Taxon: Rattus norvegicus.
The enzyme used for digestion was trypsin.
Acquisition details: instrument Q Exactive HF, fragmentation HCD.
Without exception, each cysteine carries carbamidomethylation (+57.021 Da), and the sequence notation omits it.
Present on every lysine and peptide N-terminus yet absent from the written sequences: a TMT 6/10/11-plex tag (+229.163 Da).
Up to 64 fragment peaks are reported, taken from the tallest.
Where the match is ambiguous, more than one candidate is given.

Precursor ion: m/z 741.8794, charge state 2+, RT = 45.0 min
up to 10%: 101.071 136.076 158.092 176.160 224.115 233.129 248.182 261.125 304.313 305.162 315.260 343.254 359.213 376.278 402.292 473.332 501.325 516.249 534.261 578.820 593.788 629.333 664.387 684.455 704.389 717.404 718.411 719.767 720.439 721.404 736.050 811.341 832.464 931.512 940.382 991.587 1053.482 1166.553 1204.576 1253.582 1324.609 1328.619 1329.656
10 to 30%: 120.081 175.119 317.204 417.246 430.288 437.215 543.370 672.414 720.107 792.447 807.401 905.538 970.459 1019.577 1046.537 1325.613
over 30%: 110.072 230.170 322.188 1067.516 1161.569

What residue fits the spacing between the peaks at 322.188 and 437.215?
The gap is 115.027, which matches aspartate (D), residue mass 115.027.

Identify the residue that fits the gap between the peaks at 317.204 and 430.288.
A residue mass of 113.084, that of leucine or isoleucine (L/I), matches the observed gap of 113.084.

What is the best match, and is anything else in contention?
SIIECVDDFR (high)

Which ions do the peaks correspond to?
| m/z | ion |
|---|---|
| 120.081 | F immonium |
| 158.092 | y1-17 |
| 175.119 | y1 |
| 230.170 | whole tag |
| 305.162 | y2-17 |
| 317.204 | b1 |
| 322.188 | y2 |
| 402.292 | a2 |
| 430.288 | b2 |
| 437.215 | y3 |
| 516.249 | internal IIEC |
| 543.370 | b3 |
| 672.414 | b4 |
| 811.341 | y6 |
| 931.512 | b6 |
| 940.382 | y7 |
| 1046.537 | b7 |
| 1161.569 | b8 |
| 1166.553 | y9 |

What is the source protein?
SEC23-interacting protein (Sec23ip, A6IA18), residues 460 to 469.

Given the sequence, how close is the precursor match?
The calculated m/z equals 741.8766; accordingly, the error equals +3.7 ppm.

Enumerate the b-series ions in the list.
b1, b2, b3, b4, b6, b7 and b8.